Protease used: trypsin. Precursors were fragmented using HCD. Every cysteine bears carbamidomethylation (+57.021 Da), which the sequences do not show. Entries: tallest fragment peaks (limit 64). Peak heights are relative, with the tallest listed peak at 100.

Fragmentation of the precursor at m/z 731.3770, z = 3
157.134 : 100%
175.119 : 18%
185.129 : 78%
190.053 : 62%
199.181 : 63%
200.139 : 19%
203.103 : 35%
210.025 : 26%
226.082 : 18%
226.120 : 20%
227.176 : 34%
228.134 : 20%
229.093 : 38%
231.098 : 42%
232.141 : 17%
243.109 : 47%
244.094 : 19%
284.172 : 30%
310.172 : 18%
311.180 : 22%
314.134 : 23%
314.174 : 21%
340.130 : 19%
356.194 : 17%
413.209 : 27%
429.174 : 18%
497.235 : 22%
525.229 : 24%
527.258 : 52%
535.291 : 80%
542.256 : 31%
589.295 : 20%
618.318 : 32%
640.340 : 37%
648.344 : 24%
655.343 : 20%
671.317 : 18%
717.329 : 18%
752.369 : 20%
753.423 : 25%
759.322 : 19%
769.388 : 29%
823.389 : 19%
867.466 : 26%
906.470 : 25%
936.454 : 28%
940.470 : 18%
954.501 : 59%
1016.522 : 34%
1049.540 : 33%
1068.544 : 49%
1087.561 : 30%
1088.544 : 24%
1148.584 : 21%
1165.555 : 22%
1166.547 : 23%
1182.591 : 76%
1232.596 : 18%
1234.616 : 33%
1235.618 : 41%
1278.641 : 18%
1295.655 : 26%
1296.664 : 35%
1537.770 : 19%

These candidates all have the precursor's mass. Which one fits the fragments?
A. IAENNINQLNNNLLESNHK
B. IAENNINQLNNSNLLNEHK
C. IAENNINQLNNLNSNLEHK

It's B: IAENNINQLNNSNLLNEHK. Counting the matched b and y ions gives 12 for A, 17 for B and 14 for C.

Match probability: 0.99
What each peak is: a2 (157.13); b2 (185.13); y10 (1182.59); int LL-CO (199.18); y8 (954.50); y4 (527.26); y9 (1068.54); int NQ (243.11); int NN (229.09); y5 (640.34); y11 iso1 (1296.66); int LL (227.18); b5 (542.26); y2 (284.17); b7 (769.39); y3 (413.21); y11 (1295.66); y7 (867.47); y6 (753.42); y11++ (648.34); b5-NH3 (525.23); y10-NH3 (1165.56); b3 (314.17); int NI (228.13); b7-NH3 (752.37); b6 (655.34); y13 (1537.77); int EN (244.09); int NI-CO (200.14); y11-NH3 (1278.64); int AENN (429.17); int EN-H2O (226.08); int INQ (356.19)